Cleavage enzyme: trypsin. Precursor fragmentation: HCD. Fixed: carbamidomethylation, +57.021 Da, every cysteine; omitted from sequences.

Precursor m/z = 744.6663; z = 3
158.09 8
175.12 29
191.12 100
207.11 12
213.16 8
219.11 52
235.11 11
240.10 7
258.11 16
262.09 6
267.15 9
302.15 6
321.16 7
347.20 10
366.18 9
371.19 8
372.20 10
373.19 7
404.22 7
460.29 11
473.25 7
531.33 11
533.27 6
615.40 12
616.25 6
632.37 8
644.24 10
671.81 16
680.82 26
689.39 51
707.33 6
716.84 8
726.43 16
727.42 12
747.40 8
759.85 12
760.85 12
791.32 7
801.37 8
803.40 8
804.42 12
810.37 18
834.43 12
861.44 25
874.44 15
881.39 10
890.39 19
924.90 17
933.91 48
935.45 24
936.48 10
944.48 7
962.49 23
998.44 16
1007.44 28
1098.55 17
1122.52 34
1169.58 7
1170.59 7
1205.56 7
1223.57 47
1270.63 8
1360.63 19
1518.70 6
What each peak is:
175.12  y(1)
347.20  y(3)
460.29  y(4)
531.33  y(5)
632.37  y(6)
689.39  y(7)
804.42  y(8)
861.44  y(9)
962.49  y(10)
1122.52  y(11)
1223.57  y(12)
1360.63  y(13)
680.82  y(13)^2
1518.70  y(15)
759.85  y(15)^2
810.37  y(16)^2
890.39  y(17)^2
933.91  y(18)^2
1007.44  y(19)^2
219.11  b(2)
366.18  b(3)
158.09  y(1)-NH3
944.48  y(10)-H2O
1205.56  y(12)-H2O
671.81  y(13)-H2O^2
707.33  y(14)-H2O^2
801.37  y(16)-H2O^2
881.39  y(17)-H2O^2
924.90  y(18)-H2O^2
998.44  y(19)-H2O^2
191.12  a(2)
207.11  internal FS-CO
235.11  internal FS
262.09  internal CT
Hits:
- AFFSCTSAHTCTGDGTALTAR: high, 99%
PTMs: only the fixed ones
Molecular formula: C92H142N28O33S2
Error: +1.6 ppm
Intensity explained: 71%
Neutral mass: 2230.977 Da
Residues whose order the peaks leave open: A1-F2, S7-A8, T19-A20